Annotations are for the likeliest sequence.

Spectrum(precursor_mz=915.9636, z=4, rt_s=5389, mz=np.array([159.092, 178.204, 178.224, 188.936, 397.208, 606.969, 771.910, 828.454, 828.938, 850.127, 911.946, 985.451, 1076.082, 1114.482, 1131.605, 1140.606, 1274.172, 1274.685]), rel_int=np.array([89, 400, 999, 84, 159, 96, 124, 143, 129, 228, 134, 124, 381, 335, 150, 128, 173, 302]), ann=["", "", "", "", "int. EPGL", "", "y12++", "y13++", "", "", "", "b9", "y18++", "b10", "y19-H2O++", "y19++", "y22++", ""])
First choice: ITFHGEGDQEPGLEPGDIIIVLDQK(gg)DHAVFTR
Assignment confidence: 0.60
Observed mass: 3659.825 Da

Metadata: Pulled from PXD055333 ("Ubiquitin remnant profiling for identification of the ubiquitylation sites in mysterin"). Sample origin: Homo sapiens. Experimental condition: strain: HEK293T; material: cells; genotype: mysterin RZ finger mutant (H4509A) overexpression; extract: K-ε-GG ubiquitin remnant peptide enrichment. The peptides result from digestion with trypsin. The peptide ions were fragmented by HCD; the mass spectrometer was Orbitrap Fusion Lumos.